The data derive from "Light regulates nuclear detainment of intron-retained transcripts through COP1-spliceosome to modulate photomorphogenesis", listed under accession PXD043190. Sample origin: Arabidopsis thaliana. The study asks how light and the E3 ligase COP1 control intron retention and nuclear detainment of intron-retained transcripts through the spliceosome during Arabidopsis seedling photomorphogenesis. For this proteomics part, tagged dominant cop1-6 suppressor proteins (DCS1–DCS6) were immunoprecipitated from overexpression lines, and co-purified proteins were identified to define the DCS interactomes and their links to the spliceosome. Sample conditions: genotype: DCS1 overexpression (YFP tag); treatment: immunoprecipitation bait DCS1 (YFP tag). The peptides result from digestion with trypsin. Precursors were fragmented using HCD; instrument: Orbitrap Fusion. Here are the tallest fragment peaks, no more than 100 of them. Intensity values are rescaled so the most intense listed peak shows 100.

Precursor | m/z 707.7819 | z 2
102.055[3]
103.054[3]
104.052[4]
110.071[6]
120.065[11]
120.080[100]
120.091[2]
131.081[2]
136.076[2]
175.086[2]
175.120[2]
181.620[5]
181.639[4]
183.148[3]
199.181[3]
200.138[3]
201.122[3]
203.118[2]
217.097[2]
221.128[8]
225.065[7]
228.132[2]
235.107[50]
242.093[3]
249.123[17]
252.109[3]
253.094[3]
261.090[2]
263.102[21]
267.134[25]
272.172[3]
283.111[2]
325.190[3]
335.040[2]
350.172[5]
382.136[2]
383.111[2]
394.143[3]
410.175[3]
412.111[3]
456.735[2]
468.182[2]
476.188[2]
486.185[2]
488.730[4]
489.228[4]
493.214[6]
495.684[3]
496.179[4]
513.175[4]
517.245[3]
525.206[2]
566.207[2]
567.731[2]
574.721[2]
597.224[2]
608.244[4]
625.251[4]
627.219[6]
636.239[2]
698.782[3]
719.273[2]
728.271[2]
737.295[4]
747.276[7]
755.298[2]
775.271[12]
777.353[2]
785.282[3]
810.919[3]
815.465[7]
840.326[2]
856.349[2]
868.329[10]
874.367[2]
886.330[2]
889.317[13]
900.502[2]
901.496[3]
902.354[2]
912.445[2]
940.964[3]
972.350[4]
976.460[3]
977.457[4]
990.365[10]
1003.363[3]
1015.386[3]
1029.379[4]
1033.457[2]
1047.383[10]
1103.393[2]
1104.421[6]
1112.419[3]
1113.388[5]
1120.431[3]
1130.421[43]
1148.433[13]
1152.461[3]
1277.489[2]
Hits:
- DFMEDHNTGTFT 99%
Chemical formula: C60H83N15O23S | Precursor mass error: -1.0 ppm | Intensity explained: 67% | Cleavages seen: 9 of 11 | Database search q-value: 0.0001 | Termini: one end was not made by the enzyme | Order taken from the database: D1-F2, E4-D5
Assigned peaks:
120.08 → imm F
235.11 → a2
1130.42 → b10-18
267.13 → y2
263.10 → b2
249.12 → y2-18
889.32 → b7
1148.43 → b10
775.27 → b6
120.07 → y1
1047.38 → b9
990.37 → b8
747.28 → a6
110.07 → imm H
350.17 → y3-18
104.05 → imm M
513.18 → int(MEDH)
972.35 → b8-18
496.18 → int(EDHN)
1029.38 → b9-18
252.11 → int(HN)
102.06 → y1-18
1152.46 → y10
698.78 → parent-18^2
495.68 → b8^2
394.14 → b3
1120.43 → a10
253.09 → int(DH)
410.18 → int(HNTG)
1277.49 → b11-18
382.14 → int(EDH)
567.73 → y10-18^2
874.37 → y8-18
574.72 → b10^2
777.35 → y7
566.21 → b10-17^2
261.09 → int(ME)
468.18 → int(DHNT)